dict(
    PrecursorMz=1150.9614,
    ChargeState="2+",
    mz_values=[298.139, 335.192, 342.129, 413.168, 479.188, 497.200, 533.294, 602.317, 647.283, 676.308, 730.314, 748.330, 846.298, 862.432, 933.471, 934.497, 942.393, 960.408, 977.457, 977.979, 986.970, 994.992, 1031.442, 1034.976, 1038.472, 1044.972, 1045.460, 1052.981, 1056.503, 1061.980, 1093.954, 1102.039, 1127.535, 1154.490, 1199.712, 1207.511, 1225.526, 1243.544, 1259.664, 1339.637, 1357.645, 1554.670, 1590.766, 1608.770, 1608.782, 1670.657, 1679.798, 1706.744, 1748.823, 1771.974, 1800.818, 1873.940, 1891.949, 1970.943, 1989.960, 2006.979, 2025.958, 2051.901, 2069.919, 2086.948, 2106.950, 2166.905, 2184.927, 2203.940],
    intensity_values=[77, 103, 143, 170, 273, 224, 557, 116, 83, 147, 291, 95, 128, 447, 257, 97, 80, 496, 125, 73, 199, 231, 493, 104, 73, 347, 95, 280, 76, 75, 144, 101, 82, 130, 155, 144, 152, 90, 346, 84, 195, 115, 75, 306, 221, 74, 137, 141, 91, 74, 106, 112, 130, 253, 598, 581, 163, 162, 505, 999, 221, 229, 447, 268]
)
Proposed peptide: DGPSS[+79.9663]APAT[+79.9663]PTKAPYS[+79.9663]PTTSK (0.45); alternatively DGPS[+79.9663]SAPAT[+79.9663]PTKAPYS[+79.9663]PTTSK (0.35)
Positional isomers that this scan does not fully resolve.
Precursor neutral mass: 2299.908 Da
Explained peaks under the best match: y3 335.192, b6-98 497.200, y5 533.294, y6-98 602.317, internal PAT[+79.9663]PTK 676.308, b9-98 846.298, y8-98 862.432, y9-98 933.471, y8-18 942.393, y8 960.408, y9 1031.442, b13-98 1243.544, y12-98 1259.664, y12-18 1339.637, y12 1357.645, y15-98 1608.770, b16-98 1670.657, y16-98 1679.798, y15 1706.744

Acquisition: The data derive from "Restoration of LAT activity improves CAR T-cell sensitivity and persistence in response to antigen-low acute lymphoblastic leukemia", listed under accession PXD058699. The sample was sourced from Homo sapiens. Digestion was done with trypsin. Data acquired on Q Exactive HF-X. Peaks come from MaxQuant's processed lists, in which most multiply charged fragments are given as 1+.